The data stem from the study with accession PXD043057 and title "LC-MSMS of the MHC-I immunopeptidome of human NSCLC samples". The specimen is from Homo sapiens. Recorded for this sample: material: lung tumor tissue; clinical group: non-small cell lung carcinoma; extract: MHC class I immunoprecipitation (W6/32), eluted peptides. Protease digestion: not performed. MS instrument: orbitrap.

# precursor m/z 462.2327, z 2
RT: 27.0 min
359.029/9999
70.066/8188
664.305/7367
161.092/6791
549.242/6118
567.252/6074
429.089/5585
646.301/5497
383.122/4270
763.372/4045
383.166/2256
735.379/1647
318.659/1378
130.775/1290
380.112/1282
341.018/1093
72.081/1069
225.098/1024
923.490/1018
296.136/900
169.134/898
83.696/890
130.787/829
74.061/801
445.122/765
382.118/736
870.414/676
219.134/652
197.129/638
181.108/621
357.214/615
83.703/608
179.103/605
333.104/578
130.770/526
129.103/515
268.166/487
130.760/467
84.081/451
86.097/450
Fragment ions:
  161.092 y2
  357.214 y4
  225.098 b2
  296.136 b3
  383.166 b4
  567.252 b6
  664.305 b7
  763.372 b8
  549.242 b6-H2O
  735.379 a8
  169.134 internal PV-CO
  197.129 internal PV
  268.166 internal PVA
  70.066 immonium P
  72.081 immonium V
Proposed peptide: SHASPSPVAA
Certainty: firm
Modified residues: none
Formula: C39H62N12O14
Calculated monoisotopic mass: 922.4508 Da
Share of listed intensity explained: 54%
Bonds covered: 6 of 9
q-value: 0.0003